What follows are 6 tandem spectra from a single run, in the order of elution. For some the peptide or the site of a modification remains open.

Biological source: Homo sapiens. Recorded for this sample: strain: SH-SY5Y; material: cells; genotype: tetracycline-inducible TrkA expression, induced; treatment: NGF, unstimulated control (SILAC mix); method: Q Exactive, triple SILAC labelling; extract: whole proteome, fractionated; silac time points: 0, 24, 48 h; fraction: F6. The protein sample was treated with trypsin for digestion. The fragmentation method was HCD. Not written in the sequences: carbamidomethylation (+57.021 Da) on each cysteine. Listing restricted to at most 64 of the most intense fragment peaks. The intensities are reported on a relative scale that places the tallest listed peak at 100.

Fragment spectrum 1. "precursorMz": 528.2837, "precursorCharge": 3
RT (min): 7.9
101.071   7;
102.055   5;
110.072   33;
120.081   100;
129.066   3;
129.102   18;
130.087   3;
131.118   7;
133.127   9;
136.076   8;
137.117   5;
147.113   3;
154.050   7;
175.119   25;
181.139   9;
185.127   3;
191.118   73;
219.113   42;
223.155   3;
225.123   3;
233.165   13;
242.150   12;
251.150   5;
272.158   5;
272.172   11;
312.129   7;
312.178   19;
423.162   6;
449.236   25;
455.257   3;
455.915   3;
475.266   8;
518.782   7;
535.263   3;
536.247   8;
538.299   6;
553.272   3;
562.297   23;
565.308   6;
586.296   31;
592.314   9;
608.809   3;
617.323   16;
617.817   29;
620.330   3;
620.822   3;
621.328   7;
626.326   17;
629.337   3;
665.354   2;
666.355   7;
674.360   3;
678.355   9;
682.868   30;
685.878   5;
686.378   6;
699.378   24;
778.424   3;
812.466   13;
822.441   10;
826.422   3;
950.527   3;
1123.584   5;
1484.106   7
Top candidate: AFIQSSHLIHHHR, secure
Explained intensity: 71%
Protein: Zinc finger protein 3 homolog (ZFP3, Q96NJ6)
Organism: Homo sapiens
Neutral mass: 1581.829 Da
Labelled peaks: immonium Q (101.071), immonium H (110.072), immonium F (120.081), y1 (175.119), a2 (191.118), b2 (219.113), internal HL-CO (223.155), y3++ (225.123), internal IQ (242.150), internal HL (251.150), internal SSH (312.129), y2 (312.178), y3 (449.236), y7++ (475.266), y8++ (518.782), y9++ (562.297), y4 (586.296), y10-H2O++ (617.323), y10-NH3++ (617.817), y10++ (626.326), y11-NH3++ (674.360), y11++ (682.868), y5 (699.378), y6 (812.466), y9 (1123.584)

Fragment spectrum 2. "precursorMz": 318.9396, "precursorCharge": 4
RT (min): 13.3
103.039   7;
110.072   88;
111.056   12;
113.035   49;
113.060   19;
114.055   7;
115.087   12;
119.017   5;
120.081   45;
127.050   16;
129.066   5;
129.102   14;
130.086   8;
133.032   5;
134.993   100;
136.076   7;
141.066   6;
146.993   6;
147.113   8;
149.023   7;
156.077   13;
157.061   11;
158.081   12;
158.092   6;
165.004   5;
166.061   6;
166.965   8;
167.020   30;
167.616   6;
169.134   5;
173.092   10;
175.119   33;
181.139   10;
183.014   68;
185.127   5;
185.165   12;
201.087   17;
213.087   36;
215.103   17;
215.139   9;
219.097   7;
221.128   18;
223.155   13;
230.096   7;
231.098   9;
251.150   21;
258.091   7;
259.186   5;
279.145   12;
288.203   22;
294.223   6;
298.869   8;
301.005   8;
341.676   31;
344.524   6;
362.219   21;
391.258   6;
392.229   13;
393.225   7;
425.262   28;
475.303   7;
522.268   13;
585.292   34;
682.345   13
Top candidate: KIHLVPCHLR, secure
Explained intensity: 27%
Protein: Aromatic-L-amino-acid decarboxylase (DDC, P20711)
Organism: Homo sapiens
Neutral mass: 1271.729 Da
Labelled peaks: immonium H (110.072), y1-NH3 (158.092), y1 (175.119), y2 (288.203), y5++ (341.676), y8+++ (344.524), b3-NH3 (362.219), y3 (425.262), b4-NH3 (475.303), y4 (585.292), y5 (682.345)

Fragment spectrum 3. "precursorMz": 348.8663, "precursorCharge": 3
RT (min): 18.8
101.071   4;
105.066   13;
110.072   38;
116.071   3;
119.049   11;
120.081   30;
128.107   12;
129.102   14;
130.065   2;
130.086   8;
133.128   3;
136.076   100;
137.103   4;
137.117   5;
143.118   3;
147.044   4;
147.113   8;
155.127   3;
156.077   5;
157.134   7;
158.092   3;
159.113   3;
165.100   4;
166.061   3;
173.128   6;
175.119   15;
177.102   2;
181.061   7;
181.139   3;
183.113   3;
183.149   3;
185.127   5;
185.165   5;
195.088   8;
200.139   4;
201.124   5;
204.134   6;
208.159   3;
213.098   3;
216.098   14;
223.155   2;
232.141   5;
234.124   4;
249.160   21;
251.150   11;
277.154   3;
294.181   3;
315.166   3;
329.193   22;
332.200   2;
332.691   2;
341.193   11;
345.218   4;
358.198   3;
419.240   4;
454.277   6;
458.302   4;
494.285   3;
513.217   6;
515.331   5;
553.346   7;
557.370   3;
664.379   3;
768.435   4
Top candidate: YLSQVLHGK, secure
Explained intensity: 55%
Protein: HSPB1-associated protein 1 (HSPBAP1, Q96EW2)
Organism: Homo sapiens
Neutral mass: 1043.577 Da
Labelled peaks: immonium Q (101.071), immonium H (110.072), y1-H2O (129.102), y1-NH3 (130.086), immonium Y (136.076), y1 (147.113), internal LS-CO (173.128), internal LS-H2O (183.113), internal HG (195.088), internal LS (201.124), y2 (204.134), internal SQ (216.098), internal LH-CO (223.155), a2 (249.160), internal LH (251.150), b2 (277.154), internal SQV (315.166), y6-NH3++ (332.691), y3 (341.193), y4 (454.277), y5 (553.346), y6-NH3 (664.379), y7 (768.435)

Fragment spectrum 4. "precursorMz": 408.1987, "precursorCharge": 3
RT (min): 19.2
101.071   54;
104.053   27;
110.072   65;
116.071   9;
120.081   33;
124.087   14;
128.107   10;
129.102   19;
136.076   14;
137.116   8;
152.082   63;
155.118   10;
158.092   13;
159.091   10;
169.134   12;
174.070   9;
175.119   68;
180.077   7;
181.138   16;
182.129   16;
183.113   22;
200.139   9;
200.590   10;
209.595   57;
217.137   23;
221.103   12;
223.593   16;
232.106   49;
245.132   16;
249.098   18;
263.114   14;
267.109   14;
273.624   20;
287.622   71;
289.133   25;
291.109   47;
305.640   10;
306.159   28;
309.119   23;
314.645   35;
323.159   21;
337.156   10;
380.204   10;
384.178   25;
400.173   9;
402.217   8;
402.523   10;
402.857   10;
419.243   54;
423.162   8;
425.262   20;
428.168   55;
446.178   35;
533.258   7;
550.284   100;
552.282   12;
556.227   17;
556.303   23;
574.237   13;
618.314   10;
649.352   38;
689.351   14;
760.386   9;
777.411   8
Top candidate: (+42.01)-HEHQVMLMR, secure
Explained intensity: 63%
Protein: Non-POU domain-containing octamer-binding protein (NONO, Q15233)
Organism: Homo sapiens
Neutral mass: 1221.574 Da
Labelled peaks: immonium Q (101.071), immonium M (104.053), immonium H (110.072), a1 (152.082), y1-NH3 (158.092), y1 (175.119), b1 (180.077), internal ML-CO (217.137), b3++ (223.593), internal ML (245.132), internal EH-H2O (249.098), internal EH (267.109), b4++ (287.622), y2-NH3 (289.133), b2-H2O (291.109), y2 (306.159), b2 (309.119), b5++ (337.156), y3-NH3 (402.217), p-NH3+++ (402.523), p-NH3+++ M+1 (402.857), y3 (419.243), b3-H2O (428.168), b3 (446.178), y4-NH3 (533.258), y4 (550.284), b4-H2O (556.227), b4 (574.237), y5 (649.352), y6-NH3 (760.386), y6 (777.411)

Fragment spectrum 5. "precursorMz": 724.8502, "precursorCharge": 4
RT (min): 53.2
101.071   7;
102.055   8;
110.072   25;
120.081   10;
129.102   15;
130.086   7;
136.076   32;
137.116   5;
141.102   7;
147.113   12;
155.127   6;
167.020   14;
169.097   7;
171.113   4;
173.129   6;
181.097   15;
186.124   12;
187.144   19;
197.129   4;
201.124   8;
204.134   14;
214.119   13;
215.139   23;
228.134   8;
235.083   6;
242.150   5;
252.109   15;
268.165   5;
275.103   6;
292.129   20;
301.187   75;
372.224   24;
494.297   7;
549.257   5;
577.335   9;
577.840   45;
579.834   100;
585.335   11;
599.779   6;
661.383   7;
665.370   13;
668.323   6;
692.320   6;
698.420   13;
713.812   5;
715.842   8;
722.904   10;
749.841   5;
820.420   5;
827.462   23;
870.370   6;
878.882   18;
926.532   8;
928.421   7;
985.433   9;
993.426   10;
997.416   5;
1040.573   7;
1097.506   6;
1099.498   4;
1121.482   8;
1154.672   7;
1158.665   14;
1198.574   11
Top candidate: NHKEEMSQLTGQNSGDVNVEINVAPGK as its M+1 isotope, favoured / NHKEEMSQLTGQN(+0.98)SGDVNVEINVAPGK, outside chance / NHKEEMSQLTGQNSGDVN(+0.98)VEINVAPGK, outside chance
Protein: Keratin, type I cytoskeletal 9 (KRT9, P35527)
Organism: Homo sapiens
Neutral mass: 2895.372 Da (M+1 peak)
Labelled peaks for the leading candidate: immonium Q (101.071), immonium E (102.055), immonium H (110.072), y1-H2O (129.102), y1-NH3 (130.086), y1 (147.113), y2-H2O (186.124), y2 (204.134), b2-NH3 (235.083), b2 (252.109), internal VAP (268.165), y3 (301.187), y4 (372.224), b9++ (549.257), y6 (585.335), b10++ (599.779), b12++ (692.320), y7 (698.420), y8 (827.462), b16-NH3++ (870.370), b16++ (878.882), y9 (926.532), b17++ (928.421), b18++ (985.433), y10 (1040.573), b9 (1097.506), b20++ (1099.498)

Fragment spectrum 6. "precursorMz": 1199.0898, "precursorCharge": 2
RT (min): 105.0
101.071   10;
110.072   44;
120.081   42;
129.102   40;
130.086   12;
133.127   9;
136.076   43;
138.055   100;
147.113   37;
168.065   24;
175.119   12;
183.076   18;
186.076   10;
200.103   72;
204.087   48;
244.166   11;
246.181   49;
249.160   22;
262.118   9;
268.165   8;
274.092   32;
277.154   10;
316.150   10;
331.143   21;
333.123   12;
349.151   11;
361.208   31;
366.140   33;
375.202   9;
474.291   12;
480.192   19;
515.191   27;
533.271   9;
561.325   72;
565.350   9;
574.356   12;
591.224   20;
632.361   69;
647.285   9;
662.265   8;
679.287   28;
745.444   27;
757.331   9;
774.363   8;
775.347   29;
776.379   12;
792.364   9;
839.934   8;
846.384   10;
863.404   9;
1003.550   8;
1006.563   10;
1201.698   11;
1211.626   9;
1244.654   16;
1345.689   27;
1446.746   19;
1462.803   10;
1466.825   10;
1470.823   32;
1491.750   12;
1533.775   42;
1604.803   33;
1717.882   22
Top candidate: AQMSNFLASTTNQQEIASLDVK as its M+1 isotope, probable
Explained intensity: 59%
Protein: SWI/SNF-related matrix-associated actin-dependent regulator of chromatin subfamily D member 2 (SMARCD2, Q92925)
Organism: Homo sapiens
Neutral mass: 2396.165 Da (M+1 peak)
Labelled peaks: immonium Q (101.071), immonium F (120.081), y1-H2O (129.102), y1-NH3 (130.086), y1 (147.113), b2-NH3 (183.076), b2 (200.103), y2 (246.181), internal NF (262.118), internal SLD (316.150), b3 (331.143), internal MSN (333.123), internal SNF (349.151), y3 (361.208), internal NFL (375.202), y4 (474.291), internal MSNF (480.192), b5-NH3 (515.191), y5 (561.325), y6 (632.361), b6-NH3 (662.265), b6 (679.287), y7 (745.444), b7-H2O (774.363), b7-NH3 (775.347), b7 (792.364), b8-NH3 (846.384), b8 (863.404), y11 (1244.654), y12 (1345.689), y13 (1446.746), y14 (1533.775), y15 (1604.803), y16 (1717.882)